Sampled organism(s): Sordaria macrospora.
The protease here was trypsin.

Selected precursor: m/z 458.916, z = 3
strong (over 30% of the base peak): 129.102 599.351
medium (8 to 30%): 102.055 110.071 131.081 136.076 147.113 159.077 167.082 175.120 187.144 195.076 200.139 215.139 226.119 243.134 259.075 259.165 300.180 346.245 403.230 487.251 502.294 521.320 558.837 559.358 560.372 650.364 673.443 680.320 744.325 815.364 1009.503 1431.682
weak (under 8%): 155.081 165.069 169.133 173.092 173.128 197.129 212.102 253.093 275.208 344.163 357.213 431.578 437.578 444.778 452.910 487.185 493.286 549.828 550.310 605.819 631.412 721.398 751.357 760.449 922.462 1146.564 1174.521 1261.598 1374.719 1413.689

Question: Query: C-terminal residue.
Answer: Lysine, i.e. K.

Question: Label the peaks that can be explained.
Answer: 147.11 y1 +K | 275.21 y2 +K | 346.25 y3 +A | 560.37 y5 +TI | 631.41 y6 +A | 760.45 y7 +E | 444.78 y8 2+ +K | 502.29 y9 2+ +D | 558.84 y10 2+ +I | 259.08 b2 +(-17.03)-QM(+15.99) | 487.19 b4 +ID | 744.33 b6 +KE | 815.36 b7 +A | 129.10 y1-H2O | 493.29 y9-H2O 2+ | 549.83 y10-H2O 2+ | 195.08 b2-CH4SO | 680.32 b6-CH4SO | 751.36 b7-CH4SO | 605.82 b11-H2O 2+ | 344.16 a3 | 437.58 precursor-CH4SO 3+ | 452.91 precursor-H2O 3+ | 357.21 internal IDK | 102.06 immonium E

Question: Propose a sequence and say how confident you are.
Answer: (-17.03)-QM(+15.99)IDKEATIAKK
Match confidence: 99%

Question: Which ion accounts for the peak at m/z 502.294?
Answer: The signal at m/z 502.294 is annotated y9 2+: the last 9 residues (DKEATIAKK), charge 2+.

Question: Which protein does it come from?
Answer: MPN domain-containing protein (SMACR_01502, A0A8S8ZL55), residues 303 to 314.